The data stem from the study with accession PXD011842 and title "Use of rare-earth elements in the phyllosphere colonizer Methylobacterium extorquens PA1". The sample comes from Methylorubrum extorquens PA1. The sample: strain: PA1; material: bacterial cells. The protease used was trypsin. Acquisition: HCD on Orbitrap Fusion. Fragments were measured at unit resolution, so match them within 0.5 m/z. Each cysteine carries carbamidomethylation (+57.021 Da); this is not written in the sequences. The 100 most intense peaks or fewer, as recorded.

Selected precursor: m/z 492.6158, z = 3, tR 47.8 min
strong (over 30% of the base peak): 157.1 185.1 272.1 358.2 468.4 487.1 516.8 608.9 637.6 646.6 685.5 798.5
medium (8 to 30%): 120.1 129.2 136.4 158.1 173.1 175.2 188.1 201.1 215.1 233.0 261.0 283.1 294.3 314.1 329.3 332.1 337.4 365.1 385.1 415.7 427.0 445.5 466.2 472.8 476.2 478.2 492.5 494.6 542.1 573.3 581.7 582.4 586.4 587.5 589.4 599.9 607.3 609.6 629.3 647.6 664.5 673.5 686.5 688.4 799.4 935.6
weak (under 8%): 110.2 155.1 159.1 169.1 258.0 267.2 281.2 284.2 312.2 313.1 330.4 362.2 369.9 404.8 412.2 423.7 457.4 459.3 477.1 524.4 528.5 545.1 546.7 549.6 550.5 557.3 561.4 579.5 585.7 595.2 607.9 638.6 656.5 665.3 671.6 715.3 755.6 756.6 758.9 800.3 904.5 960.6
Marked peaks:
y1 +R: 175.2
y3 +PG: 329.3
y6 +VGT: 586.4
y7 +V: 685.5
y8 +I: 798.5
y9 +H: 935.6
y9^2+: 468.4
y13^2+: 646.6
b2 +AL: 185.1
b3 +E: 314.1
b4 +A: 385.1
y2-NH3: 215.1
y3-NH3: 312.2
a2 or y1-H2O: 157.1
Imm-H: 110.2
y6 isotope: 587.5
y7 isotope: 686.5
y8 isotope: 799.4
First choice: ALEAGVHIVVGTPGR
Estimated confidence: 99%
Modifications: none | Elemental formula: C65H110N20O19 | Bonds covered: 9 of 14 | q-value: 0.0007 | Residues the ladder does not order: A1-L2, G5-V6, V10-T12, P13-G14